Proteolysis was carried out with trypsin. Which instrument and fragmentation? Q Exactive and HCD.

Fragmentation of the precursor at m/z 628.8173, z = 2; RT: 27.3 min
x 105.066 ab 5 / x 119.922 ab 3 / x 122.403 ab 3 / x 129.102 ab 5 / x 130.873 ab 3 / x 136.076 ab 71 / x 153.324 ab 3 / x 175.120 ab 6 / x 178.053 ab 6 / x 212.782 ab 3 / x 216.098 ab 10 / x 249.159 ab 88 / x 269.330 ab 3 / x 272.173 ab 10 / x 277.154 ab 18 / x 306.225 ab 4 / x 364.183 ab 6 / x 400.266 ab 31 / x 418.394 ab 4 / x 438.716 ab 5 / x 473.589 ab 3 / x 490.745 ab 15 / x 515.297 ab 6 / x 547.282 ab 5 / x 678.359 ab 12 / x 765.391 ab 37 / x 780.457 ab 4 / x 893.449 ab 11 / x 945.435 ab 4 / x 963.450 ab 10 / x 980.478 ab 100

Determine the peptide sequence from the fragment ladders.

Taking the precursor at m/z 628.8173 with its charge of 2+, we get a neutral mass of 1255.620 Da.

y series, read from the C-terminus, beginning at water plus a proton (19.018):
y1 175.120: +156.102 = R
y2 272.173: +97.053 = P
y3 400.266: +128.093 = K
y4 515.297: +115.031 = D
y5 678.359: +163.062 = Y
y6 765.391: +87.032 = S
y7 893.449: +128.058 = Q
y8 980.478: +87.029 = S
Intact peptide (MH+) less the final y ion: 276.15 = a gap that may be L/I + Y (this step gives no order)

Here is the b series, read from the N-terminus and starting from a proton (1.007):
b2 277.154: +276.147 = a gap that may be L/I + Y (this step gives no order)
b3 364.183: +87.029 = S

Result: [276.147 Da]SQSYDKPR, incomplete where a mass is shown.

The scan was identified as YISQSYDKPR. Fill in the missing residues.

276.147 Da is YI, whose residues add up to 276.147.
Calculated mass 1255.620 Da; observed 1255.620 Da.

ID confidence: 0.99
Marked peaks: 980.478 y8; 249.159 a2; 136.076 immonium Y; 765.391 y6; 400.266 y3; 277.154 b2; 490.745 y8++; 678.359 y5; 893.449 y7; 963.450 y8-NH3; 272.173 y2; 216.098 int(SQ); 515.297 y4; 175.120 y1; 364.183 b3; 547.282 y9++; 438.716 y7-NH3++